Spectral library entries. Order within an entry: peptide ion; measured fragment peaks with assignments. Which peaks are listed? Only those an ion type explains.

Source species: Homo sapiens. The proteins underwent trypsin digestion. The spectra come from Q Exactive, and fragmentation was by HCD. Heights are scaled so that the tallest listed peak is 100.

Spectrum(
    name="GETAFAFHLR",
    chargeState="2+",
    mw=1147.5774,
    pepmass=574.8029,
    ms2={962.52: (29, "y8"), 861.48: (39, "y7"), 790.44: (99, "y6"), 643.37: (100, "y5"), 572.33: (47, "y4"), 425.27: (26, "y3"), 341.15: (20, "b4-H2O"), 288.21: (18, "y2"), 288.12: (21, "b3"), 270.11: (40, "b3-H2O"), 187.07: (55, "b2"), 175.12: (67, "y1"), 173.09: (15, "int(TA)"), 159.08: (38, "a2"), 158.09: (23, "y1-NH3"), 120.08: (76, "imm. F")}
)
Match confidence: 0.99

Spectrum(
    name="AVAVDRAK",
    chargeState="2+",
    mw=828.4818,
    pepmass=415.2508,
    ms2={659.38: (13, "y6"), 489.28: (17, "y4"), 242.15: (50, "b3"), 218.15: (13, "y2"), 201.12: (16, "y2-NH3"), 171.11: (78, "b2"), 147.11: (31, "y1"), 143.12: (100, "a2"), 130.09: (24, "y1-NH3"), 129.10: (86, "y1-H2O")}
)
Match confidence: 0.98